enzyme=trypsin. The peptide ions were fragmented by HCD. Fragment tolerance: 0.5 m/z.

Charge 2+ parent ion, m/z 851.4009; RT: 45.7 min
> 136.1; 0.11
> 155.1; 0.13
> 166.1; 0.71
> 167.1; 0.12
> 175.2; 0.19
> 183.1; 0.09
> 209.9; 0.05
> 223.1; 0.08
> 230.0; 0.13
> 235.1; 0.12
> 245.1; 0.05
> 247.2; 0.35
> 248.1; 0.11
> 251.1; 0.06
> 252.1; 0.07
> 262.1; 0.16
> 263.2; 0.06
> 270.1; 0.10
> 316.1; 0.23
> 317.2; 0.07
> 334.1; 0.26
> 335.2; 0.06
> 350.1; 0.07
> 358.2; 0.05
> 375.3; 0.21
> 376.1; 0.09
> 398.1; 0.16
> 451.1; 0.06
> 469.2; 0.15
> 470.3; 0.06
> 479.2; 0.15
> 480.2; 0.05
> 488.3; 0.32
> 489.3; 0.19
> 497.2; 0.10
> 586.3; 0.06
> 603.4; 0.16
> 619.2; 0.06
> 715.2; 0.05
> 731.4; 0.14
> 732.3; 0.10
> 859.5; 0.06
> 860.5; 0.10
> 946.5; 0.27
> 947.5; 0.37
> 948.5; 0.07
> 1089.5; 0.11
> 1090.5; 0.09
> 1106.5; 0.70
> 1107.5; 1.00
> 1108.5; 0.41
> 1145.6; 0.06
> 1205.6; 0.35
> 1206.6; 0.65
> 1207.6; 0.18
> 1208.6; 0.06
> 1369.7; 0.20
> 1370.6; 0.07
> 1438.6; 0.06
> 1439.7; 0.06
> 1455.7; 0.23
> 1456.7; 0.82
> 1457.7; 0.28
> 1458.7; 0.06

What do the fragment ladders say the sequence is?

With a charge of 2+, the precursor at m/z 851.4009 amounts to 1700.787 Da as a neutral molecule.

y series, reading in from the C-terminus, initial value water plus a proton (19.018):
y1 175.2: +156.2 = R
y2 262.1: +86.9 = S
y3 375.3: +113.2 = L/I
y4 488.3: +113.0 = L/I
y5 603.4: +115.1 = D
y6 731.4: +128.0 = K/Q
y7 859.5: +128.1 = K/Q
y8 946.5: +87.0 = S
y9 1106.5: +160.0 = C(+57.02)
y10 1205.6: +99.1 = V
y12 1455.7: +250.1 = a gap (could be H + L/I, or S + Y, in either order)
Final y -> MH+: 246.1 = a gap (could be D + M, or F + V, or M(+15.99) + V, in either order)

b series, read from the N-terminus, beginning at a proton (1.007):
b2 247.2: +246.2 = a gap (could be D + M, or F + V, or M(+15.99) + V, in either order)
b3 334.1: +86.9 = S
b4 497.2: +163.1 = Y

These singly charged ions give only part of the sequence: (246.2 Da)SYVC(cam)S(K/Q)(K/Q)DLLSR. Mass does not tell L from I, so L stands for either.

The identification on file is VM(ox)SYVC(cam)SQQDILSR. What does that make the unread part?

246.2 = VM(ox) (calculated 246.104)
Peptide mass: 1700.786 Da (calculated).

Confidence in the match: 99%
Marked peaks: 175.2 = y1 +R | 262.1 = y2 +S | 375.3 = y3 +L | 488.3 = y4 +I | 603.4 = y5 +D | 731.4 = y6 +Q | 859.5 = y7 +Q | 946.5 = y8 +S | 1106.5 = y9 +C(cam) | 1205.6 = y10 +V | 1455.7 = y12 +SY | 247.2 = b2 +VM(ox) | 334.1 = b3 +S | 497.2 = b4 +Y | 245.1 = y2-NH3 | 358.2 = y3-NH3 | 586.3 = y5-NH3 | 1089.5 = y9-NH3 | 1438.6 = y12-NH3 | 316.1 = b3-H2O | 479.2 = b4-H2O | 469.2 = a4 | 136.1 = immonium Y | 1090.5 = y9-NH3 13C | 1439.7 = y12-NH3 13C